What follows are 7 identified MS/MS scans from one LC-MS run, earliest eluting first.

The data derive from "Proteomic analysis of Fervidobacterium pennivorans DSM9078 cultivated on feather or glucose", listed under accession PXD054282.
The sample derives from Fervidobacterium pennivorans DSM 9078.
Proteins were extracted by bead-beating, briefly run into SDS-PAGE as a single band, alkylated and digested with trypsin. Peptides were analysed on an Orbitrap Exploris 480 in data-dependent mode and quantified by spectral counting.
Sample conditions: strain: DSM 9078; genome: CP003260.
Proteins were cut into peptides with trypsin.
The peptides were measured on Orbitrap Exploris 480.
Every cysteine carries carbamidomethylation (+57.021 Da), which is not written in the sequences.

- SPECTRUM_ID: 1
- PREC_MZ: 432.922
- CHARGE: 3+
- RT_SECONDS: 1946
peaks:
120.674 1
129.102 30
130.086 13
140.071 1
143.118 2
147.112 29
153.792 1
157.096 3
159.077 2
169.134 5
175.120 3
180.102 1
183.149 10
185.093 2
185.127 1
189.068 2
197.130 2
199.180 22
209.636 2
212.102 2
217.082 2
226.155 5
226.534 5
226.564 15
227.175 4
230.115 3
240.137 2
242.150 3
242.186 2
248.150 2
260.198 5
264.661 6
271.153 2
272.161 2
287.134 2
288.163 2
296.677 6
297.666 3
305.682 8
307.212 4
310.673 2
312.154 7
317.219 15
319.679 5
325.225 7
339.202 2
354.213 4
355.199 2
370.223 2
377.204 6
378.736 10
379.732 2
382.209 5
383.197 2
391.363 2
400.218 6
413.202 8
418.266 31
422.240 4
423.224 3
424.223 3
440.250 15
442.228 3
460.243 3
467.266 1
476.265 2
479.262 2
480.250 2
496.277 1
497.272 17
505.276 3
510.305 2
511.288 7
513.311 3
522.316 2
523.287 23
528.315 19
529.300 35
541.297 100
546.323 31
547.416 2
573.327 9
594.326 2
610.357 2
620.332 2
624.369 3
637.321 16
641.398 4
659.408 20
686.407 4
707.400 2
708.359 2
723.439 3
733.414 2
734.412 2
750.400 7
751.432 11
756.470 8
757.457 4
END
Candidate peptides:
1. KPVDTPLQTGLK, near certain, 99%
Peak annotations: 129.102 y1-H2O | 130.086 y1-NH3 | 147.112 y1 | 159.077 int TG | 169.134 int PV-CO | 197.130 int PV | 209.636 y4++ | 212.102 int QT-H2O | 217.082 int DT | 226.155 b2 | 230.115 int QT | 242.150 int LQ | 242.186 y2-H2O | 260.198 y2 | 264.661 y5-H2O++ | 271.153 b5++ | 272.161 int TGL | 287.134 int QTG | 307.212 b3-H2O | 310.673 b6-H2O++ | 312.154 int PVD | 317.219 y3 | 319.679 b6++ | 325.225 b3 | 339.202 int PLQ | 370.223 y7-NH3++ | 378.736 y7++ | 400.218 int LQTG | 413.202 int PVDT | 418.266 y4 | 422.240 b4-H2O | 423.224 b4-NH3 | 440.250 b4 | 497.272 int PLQTG | 523.287 b5-H2O | 528.315 y5-H2O | 529.300 y5-NH3 | 541.297 b5 | 546.323 y5 | 610.357 int PLQTGL | 620.332 b6-H2O | 641.398 y6-H2O | 659.408 y6 | 723.439 a7 | 733.414 b7-H2O | 734.412 b7-NH3 | 751.432 b7 | 756.470 y7

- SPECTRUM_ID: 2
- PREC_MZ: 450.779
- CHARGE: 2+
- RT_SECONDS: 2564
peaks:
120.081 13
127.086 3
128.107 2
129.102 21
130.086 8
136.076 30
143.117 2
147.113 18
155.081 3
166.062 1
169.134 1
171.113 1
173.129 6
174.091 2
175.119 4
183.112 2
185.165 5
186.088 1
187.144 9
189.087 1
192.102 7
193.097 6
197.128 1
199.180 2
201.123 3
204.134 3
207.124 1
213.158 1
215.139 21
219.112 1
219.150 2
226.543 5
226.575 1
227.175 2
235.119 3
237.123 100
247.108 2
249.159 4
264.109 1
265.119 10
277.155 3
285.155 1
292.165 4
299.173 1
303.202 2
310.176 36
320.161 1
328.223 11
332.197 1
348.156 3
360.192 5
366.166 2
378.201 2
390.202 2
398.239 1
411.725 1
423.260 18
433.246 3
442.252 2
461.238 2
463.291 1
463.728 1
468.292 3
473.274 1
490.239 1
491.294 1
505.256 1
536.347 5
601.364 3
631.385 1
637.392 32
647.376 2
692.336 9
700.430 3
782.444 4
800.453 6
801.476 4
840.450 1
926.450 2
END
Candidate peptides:
1. VTVANIVGK, very likely, 90%
Peak annotations: 129.102 y1-H2O | 130.086 y1-NH3 | 147.113 y1 | 173.129 a2 | 183.112 b2-H2O | 201.123 b2 | 204.134 y2 | 303.202 y3 | 601.364 y6 | 700.430 y7 | 801.476 y8
Apparently also in the isolation window: TYTIIYK [z=2] - 265.119 b2 | 310.176 y2 | 366.166 b3 | 423.260 y3 | 637.392 y5 | 800.453 y6

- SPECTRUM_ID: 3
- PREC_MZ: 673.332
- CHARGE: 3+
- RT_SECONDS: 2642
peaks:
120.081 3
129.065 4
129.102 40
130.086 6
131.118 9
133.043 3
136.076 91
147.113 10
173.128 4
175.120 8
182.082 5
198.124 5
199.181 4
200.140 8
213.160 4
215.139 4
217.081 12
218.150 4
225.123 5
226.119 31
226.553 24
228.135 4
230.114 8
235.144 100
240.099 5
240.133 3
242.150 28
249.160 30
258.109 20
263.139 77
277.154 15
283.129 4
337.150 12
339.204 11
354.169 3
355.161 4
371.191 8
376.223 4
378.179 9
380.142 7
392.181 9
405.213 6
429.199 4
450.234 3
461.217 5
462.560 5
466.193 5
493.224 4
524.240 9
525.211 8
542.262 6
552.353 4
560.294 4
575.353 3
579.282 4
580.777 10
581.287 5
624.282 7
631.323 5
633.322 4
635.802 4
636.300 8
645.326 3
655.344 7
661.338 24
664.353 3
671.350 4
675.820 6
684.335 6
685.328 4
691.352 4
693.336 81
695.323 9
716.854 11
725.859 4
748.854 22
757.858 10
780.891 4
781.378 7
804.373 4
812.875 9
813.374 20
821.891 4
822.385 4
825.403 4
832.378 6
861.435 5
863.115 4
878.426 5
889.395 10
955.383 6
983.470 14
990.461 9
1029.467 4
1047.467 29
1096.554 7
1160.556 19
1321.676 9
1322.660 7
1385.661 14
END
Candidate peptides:
1. VYIQEPQLGTGHAVM[Oxidation]CAK, near certain, 99%
Peak annotations: 129.102 y1-H2O | 130.086 y1-NH3 | 133.043 imm C(cam) | 136.076 imm Y | 147.113 y1 | 198.124 int PQ-CO | 200.140 y2-H2O | 218.150 y2 | 226.119 int PQ | 230.114 int QE-CO | 235.144 a2 | 240.099 int QE-H2O | 242.150 int IQ | 249.160 int YI-CO | 258.109 int QE | 263.139 b2 | 277.154 int YI | 337.150 int QEP-H2O | 339.204 int PQL | 355.161 int QEP | 371.191 int IQE | 376.223 b3 | 378.179 y3 | 405.213 int YIQ | 461.217 y4-CH4SO | 524.240 y10++ | 525.211 y4 | 580.777 y11++ | 624.282 y5 | 631.323 y6-CH4SO | 633.322 b5 | 635.802 y12-H2O++ | 636.300 y12-NH3++ | 661.338 y13-CH4SO++ | 684.335 y13-H2O++ | 693.336 y13++ | 695.323 y6 | 725.859 y14-CH4SO++ | 748.854 y14-H2O++ | 757.858 y14++ | 812.875 y15-H2O++ | 813.374 y15-NH3++ | 821.891 y15++ | 825.403 y8-CH4SO | 832.378 y7 | 878.426 y16++ | 889.395 y8 | 983.470 y10-CH4SO | 990.461 y9 | 1029.467 y10-H2O | 1047.467 y10 | 1096.554 y11-CH4SO | 1160.556 y11 | 1321.676 y13-CH4SO | 1385.661 y13

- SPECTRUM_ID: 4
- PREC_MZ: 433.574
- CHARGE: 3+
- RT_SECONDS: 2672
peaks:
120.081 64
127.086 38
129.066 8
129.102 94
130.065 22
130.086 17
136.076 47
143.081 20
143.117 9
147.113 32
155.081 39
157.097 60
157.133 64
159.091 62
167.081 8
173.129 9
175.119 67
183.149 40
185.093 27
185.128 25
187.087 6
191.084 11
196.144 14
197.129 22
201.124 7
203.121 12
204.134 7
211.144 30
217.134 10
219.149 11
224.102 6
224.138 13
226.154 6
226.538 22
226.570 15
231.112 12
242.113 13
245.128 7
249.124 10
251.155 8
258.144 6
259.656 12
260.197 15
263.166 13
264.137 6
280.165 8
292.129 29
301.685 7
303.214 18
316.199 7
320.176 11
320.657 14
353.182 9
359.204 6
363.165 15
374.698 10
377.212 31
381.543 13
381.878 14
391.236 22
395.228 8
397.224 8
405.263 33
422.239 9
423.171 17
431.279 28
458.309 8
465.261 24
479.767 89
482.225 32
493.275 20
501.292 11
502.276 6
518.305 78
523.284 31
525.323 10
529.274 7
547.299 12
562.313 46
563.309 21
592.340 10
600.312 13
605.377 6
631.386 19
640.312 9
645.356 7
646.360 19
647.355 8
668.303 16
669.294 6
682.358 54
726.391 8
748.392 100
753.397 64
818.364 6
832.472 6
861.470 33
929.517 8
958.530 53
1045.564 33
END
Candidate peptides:
1. VGPSPLWMQKR, near certain, 99%
Peak annotations: 129.102 a2 | 157.097 b2 | 159.091 imm W | 175.119 y1 | 224.102 int GPS-H2O | 226.154 a3 | 242.113 int GPS | 303.214 y2 | 374.698 y5++ | 381.543 y9+++ | 381.878 y9+++ M+1 | 395.228 int PSPL | 397.224 int PLW | 479.767 y7++ | 523.284 y8++ | 562.313 y4 | 748.392 y5 | 861.470 y6 | 958.530 y7 | 1045.564 y8

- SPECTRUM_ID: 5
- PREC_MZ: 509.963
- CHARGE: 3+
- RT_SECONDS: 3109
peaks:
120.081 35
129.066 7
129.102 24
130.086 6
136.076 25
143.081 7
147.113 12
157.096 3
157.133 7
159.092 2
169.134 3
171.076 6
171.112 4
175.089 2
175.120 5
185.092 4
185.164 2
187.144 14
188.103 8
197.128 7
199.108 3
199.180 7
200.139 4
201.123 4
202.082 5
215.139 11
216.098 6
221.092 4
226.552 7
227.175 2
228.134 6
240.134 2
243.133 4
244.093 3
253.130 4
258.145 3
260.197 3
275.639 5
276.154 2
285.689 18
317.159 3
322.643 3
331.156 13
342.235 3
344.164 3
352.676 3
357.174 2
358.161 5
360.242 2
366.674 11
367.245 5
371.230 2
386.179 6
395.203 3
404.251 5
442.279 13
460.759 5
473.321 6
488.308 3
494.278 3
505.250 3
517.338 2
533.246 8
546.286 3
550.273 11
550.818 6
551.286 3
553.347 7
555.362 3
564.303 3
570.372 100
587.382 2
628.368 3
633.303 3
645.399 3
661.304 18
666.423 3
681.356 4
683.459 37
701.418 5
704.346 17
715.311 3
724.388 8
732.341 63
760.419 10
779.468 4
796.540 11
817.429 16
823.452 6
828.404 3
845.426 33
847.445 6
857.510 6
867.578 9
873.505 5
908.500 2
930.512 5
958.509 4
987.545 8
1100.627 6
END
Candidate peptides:
1. DRNFQAILPLRGK, near certain, 99%
Peak annotations: 120.081 imm F | 129.102 y1-H2O | 130.086 y1-NH3 | 147.113 y1 | 199.180 int IL-CO | 227.175 int IL | 285.689 y5++ | 322.643 b5-NH3++ | 331.156 b5++ | 342.235 y6++ | 358.161 b6-NH3++ | 366.674 b6++ | 367.245 int PLR | 386.179 b3 | 473.321 y4 | 505.250 a4 | 533.246 b4 | 553.347 y5-NH3 | 570.372 y5 | 661.304 b5 | 666.423 y6-NH3 | 683.459 y6 | 704.346 a6 | 715.311 b6-NH3 | 732.341 b6 | 796.540 y7 | 817.429 a7 | 828.404 b7-NH3 | 845.426 b7 | 867.578 y8 | 930.512 a8 | 958.509 b8

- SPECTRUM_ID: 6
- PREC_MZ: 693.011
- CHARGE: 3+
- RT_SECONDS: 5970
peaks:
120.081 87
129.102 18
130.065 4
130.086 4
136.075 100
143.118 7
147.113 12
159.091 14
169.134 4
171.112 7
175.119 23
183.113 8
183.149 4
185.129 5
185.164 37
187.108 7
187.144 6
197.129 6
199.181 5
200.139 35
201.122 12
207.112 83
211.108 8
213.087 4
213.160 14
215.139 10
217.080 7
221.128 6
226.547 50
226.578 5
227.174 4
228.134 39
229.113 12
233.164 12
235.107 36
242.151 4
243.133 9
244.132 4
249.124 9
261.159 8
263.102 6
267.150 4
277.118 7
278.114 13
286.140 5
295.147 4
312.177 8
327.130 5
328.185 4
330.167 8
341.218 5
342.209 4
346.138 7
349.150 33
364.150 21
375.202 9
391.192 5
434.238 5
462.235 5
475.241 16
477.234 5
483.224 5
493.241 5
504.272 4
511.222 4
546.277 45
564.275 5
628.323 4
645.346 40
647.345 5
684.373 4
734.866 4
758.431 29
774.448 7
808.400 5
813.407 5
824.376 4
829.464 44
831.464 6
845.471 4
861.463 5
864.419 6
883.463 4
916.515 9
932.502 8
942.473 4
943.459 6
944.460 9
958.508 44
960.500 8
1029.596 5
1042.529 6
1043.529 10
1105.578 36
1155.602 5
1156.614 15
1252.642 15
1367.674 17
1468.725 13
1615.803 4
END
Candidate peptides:
1. AYNLFTDFFEALVAYHR, near certain, 99%
Peak annotations: 120.081 imm F | 136.075 imm Y | 143.118 int VA-CO | 171.112 int VA | 175.119 y1 | 185.129 int AL | 185.164 int LV-CO | 200.139 int NL-CO | 207.112 a2 | 213.160 int LV | 217.080 int TD | 221.128 int FT-CO | 228.134 int NL | 233.164 int LF-CO | 235.107 b2 | 249.124 int FT | 261.159 int LF | 263.102 int DF | 277.118 int FE | 278.114 int YN | 312.177 y2 | 346.138 int FTD-H2O | 349.150 b3 | 364.150 int FTD | 375.202 int NLF | 434.238 a4 | 462.235 b4 | 475.241 y3 | 477.234 int LFTD | 511.222 int FTDF | 546.277 y4 | 628.323 y5-NH3 | 645.346 y5 | 734.866 y12++ | 758.431 y6 | 808.400 y13++ | 829.464 y7 | 958.508 y8 | 1105.578 y9 | 1252.642 y10 | 1367.674 y11 | 1468.725 y12 | 1615.803 y13

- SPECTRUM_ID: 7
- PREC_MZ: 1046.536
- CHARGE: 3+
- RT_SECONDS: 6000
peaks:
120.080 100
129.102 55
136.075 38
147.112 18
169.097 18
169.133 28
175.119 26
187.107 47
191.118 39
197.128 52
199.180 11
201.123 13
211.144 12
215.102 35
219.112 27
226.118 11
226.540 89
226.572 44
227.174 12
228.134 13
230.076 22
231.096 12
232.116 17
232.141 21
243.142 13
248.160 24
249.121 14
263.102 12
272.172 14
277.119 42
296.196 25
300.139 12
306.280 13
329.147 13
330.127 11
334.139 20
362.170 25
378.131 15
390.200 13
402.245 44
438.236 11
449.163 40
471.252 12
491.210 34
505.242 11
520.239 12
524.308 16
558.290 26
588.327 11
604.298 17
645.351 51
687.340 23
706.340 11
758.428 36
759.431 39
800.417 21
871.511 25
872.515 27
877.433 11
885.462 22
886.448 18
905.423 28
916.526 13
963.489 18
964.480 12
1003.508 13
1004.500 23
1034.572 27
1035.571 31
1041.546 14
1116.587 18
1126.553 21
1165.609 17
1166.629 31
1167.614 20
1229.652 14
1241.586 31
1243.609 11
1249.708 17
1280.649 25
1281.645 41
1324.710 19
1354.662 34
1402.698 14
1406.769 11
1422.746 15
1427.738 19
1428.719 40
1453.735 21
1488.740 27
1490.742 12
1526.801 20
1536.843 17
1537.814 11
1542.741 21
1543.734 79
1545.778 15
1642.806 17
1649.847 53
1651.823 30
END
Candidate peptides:
1. DVFEISDVVENKIPVVLDYYIEYFTK, near certain, 99%
Peak annotations: 120.080 imm F | 129.102 y1-H2O | 136.075 imm Y | 147.112 y1 | 187.107 a2 | 215.102 b2 | 248.160 y2 | 296.196 int PVV | 362.170 b3 | 390.200 int FEI | 491.210 b4 | 524.308 int PVVLD | 558.290 y4 | 604.298 b5 | 687.340 y5 | 800.417 y6 | 877.433 a8 | 905.423 b8 | 963.489 y7 | 1004.500 b9 | 1126.553 y8 | 1166.629 y19++ | 1241.586 y9 | 1281.645 b22-H2O++ | 1354.662 y10 | 1453.735 y11 | 1488.740 b13 | 1649.847 y13
Apparently also in the isolation window: AFDDVDFDMYILGWGIGR [z=2] - 175.119 y1 | 219.112 b2 | 232.141 y2 | 334.139 b3 | 402.245 y4 | 449.163 b4 | 588.327 y5 | 645.351 y6 | 758.428 y7 | 871.511 y8 | 1034.572 y9 | 1280.649 y11 | 1542.741 y13